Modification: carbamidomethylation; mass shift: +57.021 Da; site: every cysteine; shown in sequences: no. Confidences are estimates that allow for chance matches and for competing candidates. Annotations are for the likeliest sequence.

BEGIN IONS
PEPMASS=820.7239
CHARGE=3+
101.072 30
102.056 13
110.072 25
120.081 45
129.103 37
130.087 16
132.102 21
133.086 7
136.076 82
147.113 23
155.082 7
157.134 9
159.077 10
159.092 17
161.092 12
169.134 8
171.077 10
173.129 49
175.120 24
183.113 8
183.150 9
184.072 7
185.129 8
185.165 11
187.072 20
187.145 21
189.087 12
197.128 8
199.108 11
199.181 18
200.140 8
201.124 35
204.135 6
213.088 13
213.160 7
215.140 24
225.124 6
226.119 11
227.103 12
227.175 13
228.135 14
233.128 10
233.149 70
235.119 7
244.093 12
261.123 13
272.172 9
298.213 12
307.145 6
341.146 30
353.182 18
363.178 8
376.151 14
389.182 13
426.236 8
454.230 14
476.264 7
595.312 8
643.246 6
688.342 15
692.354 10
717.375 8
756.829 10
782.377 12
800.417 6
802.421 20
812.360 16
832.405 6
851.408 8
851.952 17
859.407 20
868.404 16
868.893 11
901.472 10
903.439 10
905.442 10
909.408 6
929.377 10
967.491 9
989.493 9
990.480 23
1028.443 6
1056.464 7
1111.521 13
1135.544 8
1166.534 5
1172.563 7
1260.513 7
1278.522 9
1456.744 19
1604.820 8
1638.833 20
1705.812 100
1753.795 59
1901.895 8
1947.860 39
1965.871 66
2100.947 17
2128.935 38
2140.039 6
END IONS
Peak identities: imm(Q) 101.072, a1+ 102.056, imm(H) 110.072, imm(F) 120.081, y1+ 132.102, imm(Y) 136.076, y2-H2O+ 215.140, y2+ 233.149, b2+ 244.093, internal PHQ 363.178, internal PDY 376.151, internal QLPD 454.230, internal PHQL 476.264, b5+ 643.246, internal PHQLPD 688.342, b13++ 756.829, b15-NH3++ 868.893, b8+ 929.377, b9+ 1028.443, b18-NH3++ 1056.464, b15+ 1753.795, b17-H2O+ 1947.860, b17+ 1965.871, a18+ 2100.947, b18+ 2128.935
Sequence: ENFDHSAQVSYPHQLPDYVTL (99%)
Calculated monoisotopic mass: 2459.1394 Da
Precursor mass error: +4.3 ppm
Explained intensity: 38%
Protein: Multifunctional fusion protein (Tb10.70.4280, Q38BS5)
Position in protein: 541-561
Measured neutral mass: 2459.150 Da

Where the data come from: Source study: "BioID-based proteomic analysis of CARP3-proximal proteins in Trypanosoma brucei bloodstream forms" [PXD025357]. Source species: Trypanosoma brucei. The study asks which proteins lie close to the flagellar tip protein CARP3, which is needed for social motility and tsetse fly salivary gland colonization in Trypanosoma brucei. Conditions of this sample: material: cells; time: bloodstream form. The protease used was trypsin. Instrument | Q Exactive. Charge deconvolution was applied to those fragments whose charge was readable.